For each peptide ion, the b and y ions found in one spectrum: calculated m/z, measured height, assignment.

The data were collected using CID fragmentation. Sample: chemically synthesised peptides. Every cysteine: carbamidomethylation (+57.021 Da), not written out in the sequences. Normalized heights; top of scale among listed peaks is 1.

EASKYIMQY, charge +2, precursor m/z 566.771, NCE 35
(182.081, 0.41) y1
(201.087, 0.03) b2
(208.611, 0.01) b4^2
(288.119, 0.02) b3
(290.142, 0.01) b5^2
(310.140, 0.54) y2
(346.684, 0.01) b6^2
(412.205, 0.02) b7^2
(416.214, 0.04) b4
(423.215, 0.01) y6^2
(441.180, 1.00) y3
(476.234, 0.46) b8^2
(502.250, 0.01) y8^2
(554.264, 0.11) y4
(579.277, 0.03) b5
(692.361, 0.31) b6
(717.328, 0.20) y5
(823.402, 0.30) b7
(845.423, 0.05) y6
(932.455, 0.12) y7
(951.460, 0.34) b8
(1003.492, 0.01) y8

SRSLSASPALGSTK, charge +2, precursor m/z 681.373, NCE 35
(244.140, 0.08) b2
(248.160, 0.16) y2
(331.172, 0.06) b3
(335.193, 0.18) y3
(345.182, 0.01) b7^2
(380.714, 0.01) y8^2
(392.214, 0.53) y4
(393.709, 0.09) b8^2
(416.232, 0.05) y9^2
(429.227, 0.04) b9^2
(444.257, 0.10) b4
(459.748, 0.01) y10^2
(505.298, 0.52) y5
(514.280, 0.11) b11^2
(516.290, 0.01) y11^2
(531.289, 0.10) b5
(559.806, 0.01) y12^2
(576.335, 0.10) y6
(602.326, 0.28) b6
(608.320, 0.02) b13^2
(637.857, 0.08) y13^2
(673.388, 0.52) y7
(689.358, 0.62) b7
(760.420, 0.32) y8
(786.410, 0.02) b8
(831.457, 0.18) y9
(857.448, 0.91) b9
(918.489, 0.25) y10
(970.532, 1.00) b10
(1027.553, 0.59) b11
(1031.573, 0.11) y11
(1114.585, 0.45) b12
(1118.605, 0.29) y12
(1215.633, 0.33) b13

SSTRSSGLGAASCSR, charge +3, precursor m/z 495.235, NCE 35
(175.071, 0.03) b2
(175.119, 0.03) y1
(211.594, 0.01) y3^2
(255.110, 0.05) y4^2
(260.130, 0.02) b5^2
(262.151, 0.07) y2
(276.119, 0.02) b3
(290.629, 0.17) y5^2
(303.646, 0.02) b6^2
(326.148, 0.08) y6^2
(332.156, 0.02) b7^2
(354.658, 0.28) y7^2
(388.698, 0.19) b8^2
(411.200, 0.06) y8^2
(417.209, 0.14) b9^2
(422.182, 0.36) y3
(432.220, 0.14) b4
(439.711, 0.10) y9^2
(452.728, 0.65) b10^2
(483.227, 0.92) y10^2
(509.214, 1.00) y4
(519.252, 0.05) b5
(531.762, 0.25) b12^2
(580.251, 0.75) y5
(606.284, 0.12) b6
(611.778, 0.10) b13^2
(651.288, 0.19) y6
(655.294, 0.20) b14^2
(655.318, 0.20) y13^2
(663.306, 0.13) b7
(698.833, 0.08) y14^2
(708.309, 0.21) y7
(776.390, 0.30) b8
(821.393, 0.01) y8
(833.411, 0.10) b9
(878.415, 0.01) y9
(904.448, 0.11) b10
(965.447, 0.01) y10
(975.485, 0.02) b11
(1052.479, 0.01) y11
(1222.548, 0.01) b13

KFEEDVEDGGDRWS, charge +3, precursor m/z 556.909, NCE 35
(203.110, 0.01) b3^2
(224.619, 0.01) y3^2
(267.632, 0.01) b4^2
(276.171, 0.01) b2
(282.132, 0.01) y4^2
(292.129, 0.04) y2
(310.643, 0.03) y5^2
(325.145, 0.01) b5^2
(339.154, 0.07) y6^2
(374.679, 0.05) b6^2
(396.667, 0.20) y7^2
(405.213, 0.02) b3
(439.201, 0.15) b7^2
(448.230, 0.11) y3
(461.188, 0.08) y8^2
(496.714, 0.10) b8^2
(510.723, 0.02) y9^2
(525.225, 0.24) b9^2
(534.256, 0.05) b4
(563.257, 0.09) y4
(568.236, 0.01) y10^2
(611.249, 0.06) b11^2
(620.279, 0.20) y5
(632.757, 0.01) y11^2
(649.283, 0.08) b5
(677.300, 0.15) y6
(689.299, 0.14) b12^2
(697.279, 0.01) y12^2
(748.351, 0.20) b6
(770.813, 0.02) y13^2
(782.339, 1.00) b13^2
(792.327, 0.16) y7
(877.394, 0.15) b7
(921.370, 0.01) y8
(992.421, 0.05) b8
(1020.438, 0.01) y9
(1049.442, 0.01) b9
(1106.464, 0.01) b10
(1135.465, 0.01) y10
(1221.491, 0.01) b11
(1264.508, 0.01) y11

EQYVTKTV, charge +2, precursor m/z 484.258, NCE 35
(219.134, 0.15) y2
(224.642, 0.01) y4^2
(258.108, 0.10) b2
(274.176, 0.02) y5^2
(347.229, 0.70) y3
(355.708, 0.07) y6^2
(375.195, 0.11) b6^2
(421.172, 0.03) b3
(425.719, 0.50) b7^2
(448.277, 1.00) y4
(520.240, 0.03) b4
(547.345, 0.21) y5
(621.288, 0.02) b5
(710.408, 0.24) y6
(749.383, 0.06) b6
(838.467, 0.01) y7
(850.430, 0.04) b7

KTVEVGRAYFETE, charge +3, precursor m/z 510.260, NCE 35
(148.060, 0.03) y1
(165.113, 0.01) b3^2
(230.150, 0.01) b2
(249.108, 0.09) y2
(279.168, 0.01) b5^2
(307.679, 0.01) b6^2
(329.218, 0.01) b3
(378.151, 0.01) y3
(385.730, 0.01) b7^2
(421.248, 0.01) b8^2
(458.214, 0.01) y7^2
(458.261, 0.01) b4
(486.725, 0.01) y8^2
(502.780, 0.03) b9^2
(525.219, 0.01) y4
(536.259, 0.01) y9^2
(557.329, 0.01) b5
(576.314, 0.11) b10^2
(600.780, 0.01) y10^2
(614.351, 0.01) b6
(640.835, 0.30) b11^2
(650.314, 0.01) y11^2
(688.282, 0.01) y5
(691.359, 1.00) b12^2
(700.838, 0.02) y12^2
(759.320, 0.01) y6
(770.452, 0.01) b7
(841.489, 0.01) b8
(915.421, 0.01) y7
(972.442, 0.01) y8
(1004.552, 0.01) b9
(1151.621, 0.01) b10
(1200.553, 0.01) y10

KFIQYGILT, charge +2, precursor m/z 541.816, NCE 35
(233.150, 0.32) y2
(259.160, 0.01) b4^2
(276.171, 0.01) b2
(346.234, 0.01) y3
(369.203, 0.01) b6^2
(389.255, 0.13) b3
(403.255, 0.06) y4
(425.745, 0.16) b7^2
(482.287, 0.99) b8^2
(517.313, 0.17) b4
(566.318, 0.15) y5
(680.377, 0.15) b5
(694.377, 0.13) y6
(737.398, 0.05) b6
(807.461, 0.02) y7
(850.482, 1.00) b7
(954.529, 0.01) y8
(963.566, 0.55) b8

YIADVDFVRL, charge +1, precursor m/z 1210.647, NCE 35
(348.192, 0.01) b3
(387.271, 0.01) y3
(463.219, 0.01) b4
(534.340, 0.68) y4
(562.287, 0.01) b5
(649.367, 0.04) y5
(677.314, 0.02) b6
(748.435, 1.00) y6
(824.383, 0.03) b7
(863.462, 0.06) y7
(923.451, 0.02) b8
(934.499, 0.03) y8
(1047.583, 0.02) y9
(1079.552, 0.24) b9

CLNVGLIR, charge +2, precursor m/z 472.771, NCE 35
(175.119, 0.10) y1
(274.122, 0.35) b2
(279.192, 0.01) y5^2
(288.203, 0.15) y2
(336.214, 0.01) y6^2
(388.165, 0.27) b3
(392.756, 0.01) y7^2
(401.287, 0.07) y3
(458.309, 0.81) y4
(487.233, 0.26) b4
(544.255, 0.03) b5
(557.377, 0.25) y5
(657.339, 0.05) b6
(671.420, 1.00) y6
(770.423, 0.04) b7
(784.504, 0.02) y7